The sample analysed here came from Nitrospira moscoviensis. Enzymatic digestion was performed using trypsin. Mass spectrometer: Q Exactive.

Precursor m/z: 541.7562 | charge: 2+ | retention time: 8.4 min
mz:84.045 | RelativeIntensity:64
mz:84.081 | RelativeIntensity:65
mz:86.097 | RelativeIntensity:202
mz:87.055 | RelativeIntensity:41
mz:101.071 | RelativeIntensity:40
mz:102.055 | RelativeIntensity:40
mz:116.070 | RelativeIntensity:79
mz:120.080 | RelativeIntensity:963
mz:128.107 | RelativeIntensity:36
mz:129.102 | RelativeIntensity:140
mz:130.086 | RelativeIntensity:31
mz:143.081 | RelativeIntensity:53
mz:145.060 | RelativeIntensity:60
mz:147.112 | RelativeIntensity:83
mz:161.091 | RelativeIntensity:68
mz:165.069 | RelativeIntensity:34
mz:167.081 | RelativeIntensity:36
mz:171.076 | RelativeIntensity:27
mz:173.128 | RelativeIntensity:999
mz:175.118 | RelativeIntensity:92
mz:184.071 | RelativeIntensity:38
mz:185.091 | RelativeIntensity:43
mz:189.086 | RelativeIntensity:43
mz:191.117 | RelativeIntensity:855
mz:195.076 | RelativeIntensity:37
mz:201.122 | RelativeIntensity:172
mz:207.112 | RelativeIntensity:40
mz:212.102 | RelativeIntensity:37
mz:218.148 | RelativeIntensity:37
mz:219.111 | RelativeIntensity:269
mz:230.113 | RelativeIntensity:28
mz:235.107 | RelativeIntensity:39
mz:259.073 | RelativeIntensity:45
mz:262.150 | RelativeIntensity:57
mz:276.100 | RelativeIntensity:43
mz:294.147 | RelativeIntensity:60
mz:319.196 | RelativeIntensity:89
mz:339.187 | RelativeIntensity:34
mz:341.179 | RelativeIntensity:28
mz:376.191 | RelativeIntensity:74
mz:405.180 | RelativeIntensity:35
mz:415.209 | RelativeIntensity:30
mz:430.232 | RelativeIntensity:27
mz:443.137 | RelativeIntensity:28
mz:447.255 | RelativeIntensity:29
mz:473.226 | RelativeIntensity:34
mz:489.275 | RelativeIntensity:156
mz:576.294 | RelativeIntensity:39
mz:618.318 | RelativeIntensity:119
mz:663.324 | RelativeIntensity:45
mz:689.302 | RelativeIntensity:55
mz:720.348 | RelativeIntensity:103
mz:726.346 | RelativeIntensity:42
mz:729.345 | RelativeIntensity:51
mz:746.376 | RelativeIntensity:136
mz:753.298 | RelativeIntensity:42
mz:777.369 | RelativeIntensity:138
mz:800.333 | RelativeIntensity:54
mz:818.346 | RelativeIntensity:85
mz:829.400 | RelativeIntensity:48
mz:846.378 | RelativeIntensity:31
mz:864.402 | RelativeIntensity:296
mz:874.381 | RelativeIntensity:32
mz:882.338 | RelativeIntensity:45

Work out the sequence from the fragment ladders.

With m/z 541.7562 and charge 2+, the precursor has a neutral mass of 1081.498 Da.

From the C-terminus, the y series, with water plus one proton (19.018) as its origin:
y1 147.112: +128.094 = K
y2 218.148: +71.036 = A
y3 319.196: +101.048 = T
y4 447.255: +128.059 = Q
y5 576.294: +129.039 = E
y6 663.324: +87.030 = S
y7 720.348: +57.024 = G
y8 777.369: +57.021 = G
y9 864.402: +87.033 = S
From: last y ion; to: whole peptide (MH+); difference: 218.10 = maybe A + F; order not shown

Together the steps give {218.10}SGGSEQTAK, with each open stretch written as its mass.

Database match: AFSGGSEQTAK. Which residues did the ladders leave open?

AF accounts for the 218.10 gap (calc. 218.106).
Total: 1081.504 Da calculated, 1081.498 Da from the precursor.

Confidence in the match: 99%
Ions assigned:
84.045 → immonium E-H2O
84.081 → immonium K-NH3
101.071 → immonium Q
102.055 → immonium E
120.080 → immonium F
129.102 → y1-H2O
130.086 → y1-NH3
145.060 → internal SG
147.112 → y1
191.117 → a2
201.122 → y2-NH3
207.112 → internal FS-CO
212.102 → internal QT-H2O
218.148 → y2
219.111 → b2
230.113 → internal QT
235.107 → internal FS
319.196 → y3
430.232 → y4-NH3
447.255 → y4
576.294 → y5
663.324 → y6
720.348 → y7
777.369 → y8
864.402 → y9